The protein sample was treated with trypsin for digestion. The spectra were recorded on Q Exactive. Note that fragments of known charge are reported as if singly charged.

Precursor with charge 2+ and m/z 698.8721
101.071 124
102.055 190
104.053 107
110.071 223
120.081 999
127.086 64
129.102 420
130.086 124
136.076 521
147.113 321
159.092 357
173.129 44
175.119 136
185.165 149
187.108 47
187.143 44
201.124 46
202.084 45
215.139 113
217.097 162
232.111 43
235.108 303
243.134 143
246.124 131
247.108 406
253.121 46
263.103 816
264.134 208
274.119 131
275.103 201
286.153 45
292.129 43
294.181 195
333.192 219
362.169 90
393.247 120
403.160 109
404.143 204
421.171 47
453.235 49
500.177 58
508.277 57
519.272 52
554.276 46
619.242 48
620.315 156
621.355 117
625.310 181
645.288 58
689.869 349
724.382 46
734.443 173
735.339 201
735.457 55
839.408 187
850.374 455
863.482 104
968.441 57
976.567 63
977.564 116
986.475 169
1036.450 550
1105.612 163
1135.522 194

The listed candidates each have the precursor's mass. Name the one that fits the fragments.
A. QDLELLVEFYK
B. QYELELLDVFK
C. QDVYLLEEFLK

(B)

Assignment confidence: secure, 99%
Assigned peaks: 147.113 [y1+], 294.181 [y2+], 393.247 [y3+], 508.277 [y4+], 621.355 [y5+], 734.443 [y6+], 863.482 [y7+], 976.567 [y8+], 1105.612 [y9+], 292.129 [b2+], 421.171 [b3+], 129.102 [y1-H2O+], 130.086 [y1-NH3+], 274.119 [b2-H2O+], 275.103 [b2-NH3+], 403.160 [b3-H2O+], 404.143 [b3-NH3+], 645.288 [b5-H2O+], 986.475 [b8-H2O+], 101.071 [a1+], 264.134 [a2+], 689.869 [precursor-H2O++], 215.139 [internal-EL-CO], 243.134 [internal-EL], 362.169 [internal-DVF], 102.055 [imm E], 120.081 [imm F], 136.076 [imm Y]